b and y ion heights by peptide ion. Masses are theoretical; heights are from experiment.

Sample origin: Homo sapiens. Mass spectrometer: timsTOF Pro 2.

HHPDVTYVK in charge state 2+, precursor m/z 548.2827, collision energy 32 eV
275.125, 889 (b2)
609.361, 764 (y5)
687.321, 367 (b6)
724.388, 543 (y6)
821.440, 999 (y7)
850.384, 338 (b7)
958.499, 478 (y8)

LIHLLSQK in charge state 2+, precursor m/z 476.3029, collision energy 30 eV
275.171, 338 (y2)
362.203, 386 (y3)
364.234, 521 (b3)
475.287, 728 (y4)
477.318, 191 (b4)
588.372, 713 (y5)
590.402, 505 (b5)
677.434, 394 (b6)
725.430, 999 (y6)
805.493, 115 (b7)
838.515, 243 (y7)

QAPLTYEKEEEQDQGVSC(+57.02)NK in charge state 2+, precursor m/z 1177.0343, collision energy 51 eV
421.186, 447 (y3)
508.218, 634 (y4)
511.287, 604 (b5)
607.287, 999 (y5)
792.367, 827 (y7)
907.394, 462 (y8)
1035.452, 492 (y9)
1422.580, 552 (y12)

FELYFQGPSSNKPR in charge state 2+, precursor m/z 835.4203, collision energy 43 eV
272.172, 370 (y2)
277.118, 634 (b2)
390.202, 560 (b3)
400.267, 177 (y3)
514.310, 171 (y4)
553.266, 532 (b4)
601.342, 184 (y5)
700.334, 130 (b5)
785.426, 551 (y7)
828.393, 327 (b6)
842.448, 999 (y8)
885.414, 212 (b7)
970.506, 208 (y9)
1069.499, 171 (b9)
1117.575, 145 (y10)
1270.574, 283 (b11)
1280.638, 115 (y11)
1393.722, 104 (y12)

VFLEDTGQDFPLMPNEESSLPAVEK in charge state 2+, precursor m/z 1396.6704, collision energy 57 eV
360.228, 384 (b3)
375.224, 443 (y3)
446.261, 271 (y4)
543.314, 999 (y5)
656.398, 344 (y6)
705.345, 340 (b6)
830.462, 293 (y8)
890.425, 344 (b8)
959.504, 604 (y9)
1005.452, 443 (b9)
1152.521, 373 (b10)
1299.643, 501 (y12)
1362.658, 183 (b12)
1430.683, 154 (y13)
1493.698, 494 (b13)
1640.820, 230 (y15)

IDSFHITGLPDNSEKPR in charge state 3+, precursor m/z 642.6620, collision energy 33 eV
272.172, 140 (y2)
365.696, 213 (y6(2+))
400.267, 219 (y3)
423.209, 214 (y7(2+))
436.219, 117 (b8(2+))
463.219, 265 (b4)
471.736, 999 (y8(2+))
529.309, 168 (y4)
541.287, 262 (b10(2+))
600.278, 213 (b5)
607.312, 188 (y11(2+))
616.341, 363 (y5)
713.362, 257 (b6)
730.384, 155 (y6)
732.384, 157 (y13(2+))
814.409, 61 (b7)
845.411, 208 (y7)
849.434, 137 (y15(2+))
871.431, 252 (b8)
906.947, 166 (y16(2+))
942.464, 124 (y8)
984.515, 303 (b9)
1112.569, 180 (y10)
1213.617, 168 (y11)
1310.638, 58 (b12)
1326.701, 114 (y12)

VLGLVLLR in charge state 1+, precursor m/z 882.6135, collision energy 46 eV
270.181, 673 (b3)
383.265, 999 (b4)
401.287, 788 (y3)
482.334, 938 (b5)
595.418, 870 (b6)
670.461, 408 (y6)
708.502, 313 (b7)

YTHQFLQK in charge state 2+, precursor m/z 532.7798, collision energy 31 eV
388.255, 879 (y3)
402.177, 843 (b3)
530.236, 326 (b4)
535.324, 999 (y4)
663.382, 581 (y5)
677.304, 659 (b5)
790.388, 489 (b6)
800.441, 198 (y6)
918.447, 248 (b7)

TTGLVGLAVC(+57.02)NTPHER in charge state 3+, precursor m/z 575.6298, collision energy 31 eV
260.124, 589 (b3)
441.220, 562 (y3)
457.201, 682 (y7(2+))
472.277, 441 (b5)
506.735, 558 (y8(2+))
529.298, 401 (b6)
538.273, 669 (y4)
542.254, 580 (y9(2+))
598.796, 999 (y10(2+))
627.306, 830 (y11(2+))
639.321, 330 (y5)
676.841, 446 (y12(2+))
713.419, 455 (b8)
753.364, 616 (y6)
761.893, 384 (y14(2+))
913.394, 696 (y7)
1012.463, 535 (y8)
1083.500, 245 (y9)
1196.584, 370 (y10)
1253.606, 214 (y11)

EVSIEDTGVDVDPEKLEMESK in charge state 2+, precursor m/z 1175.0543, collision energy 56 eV
494.228, 418 (y4)
623.271, 668 (y5)
673.304, 999 (b6)
831.373, 743 (b8)
1090.545, 543 (y9)
1144.537, 580 (b11)
1205.572, 375 (y10)
1419.667, 181 (y12)